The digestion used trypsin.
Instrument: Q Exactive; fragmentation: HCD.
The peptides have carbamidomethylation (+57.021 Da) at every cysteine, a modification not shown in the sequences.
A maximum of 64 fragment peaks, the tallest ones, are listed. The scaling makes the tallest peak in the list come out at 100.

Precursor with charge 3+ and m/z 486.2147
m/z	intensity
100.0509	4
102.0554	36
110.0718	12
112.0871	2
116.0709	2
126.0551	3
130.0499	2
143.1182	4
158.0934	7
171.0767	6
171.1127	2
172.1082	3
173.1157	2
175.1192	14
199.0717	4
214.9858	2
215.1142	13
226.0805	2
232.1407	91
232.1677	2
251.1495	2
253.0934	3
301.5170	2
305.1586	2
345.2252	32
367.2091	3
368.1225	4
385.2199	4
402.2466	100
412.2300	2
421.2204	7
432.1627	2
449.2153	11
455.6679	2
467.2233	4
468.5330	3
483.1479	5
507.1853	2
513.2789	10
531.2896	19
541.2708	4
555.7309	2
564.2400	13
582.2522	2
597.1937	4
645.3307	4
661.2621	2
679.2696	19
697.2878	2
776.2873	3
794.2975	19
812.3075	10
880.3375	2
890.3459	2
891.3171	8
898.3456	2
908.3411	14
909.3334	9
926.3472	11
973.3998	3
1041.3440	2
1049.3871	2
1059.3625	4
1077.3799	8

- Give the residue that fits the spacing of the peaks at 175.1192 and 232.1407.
  The residue matching the gap of 57.0215 is glycine (G), residue mass 57.0215.

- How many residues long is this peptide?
  The peptide has 13 residues.

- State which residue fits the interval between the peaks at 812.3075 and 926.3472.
  Taking the difference yields 114.0397, in agreement with asparagine (N), residue mass 114.0429.

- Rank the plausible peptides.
  ESLHDDDNEGLGR 0.99

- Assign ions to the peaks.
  [(102.0554, "a1"), (110.0718, "imm(H)"), (112.0871, "imm(R-NH3)"), (143.1182, "internal GL-CO"), (158.0934, "y1-NH3"), (171.1127, "internal GL"), (173.1157, "y3 2+"), (175.1192, "y1"), (199.0717, "b2-H2O"), (215.1142, "y2-NH3"), (232.1407, "y2"), (251.1495, "internal LH"), (253.0934, "internal HD"), (345.2252, "y3"), (368.1225, "internal HDD"), (385.2199, "y4-NH3"), (402.2466, "y4"), (449.2153, "b4-H2O"), (467.2233, "b4"), (483.1479, "internal HDDD"), (513.2789, "y5-H2O"), (531.2896, "y5"), (555.7309, "y10-NH3 2+"), (564.2400, "y10 2+"), (582.2522, "b5"), (645.3307, "y6"), (679.2696, "b6-H2O"), (794.2975, "b7-H2O"), (812.3075, "b7"), (908.3411, "b8-H2O"), (926.3472, "b8")]

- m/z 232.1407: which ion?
  m/z 232.1407 is due to y2, that is, the last 2 residues (GR), charge 1+.

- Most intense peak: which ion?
  The peak at m/z 402.2466 belongs to y4, i.e. the last 4 residues (GLGR), charge 1+.

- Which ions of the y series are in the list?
  y1, y2, y3, y4, y5, y6 and y10.

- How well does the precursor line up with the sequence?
  From the calculated m/z, 486.2148, an error of -0.2 ppm follows.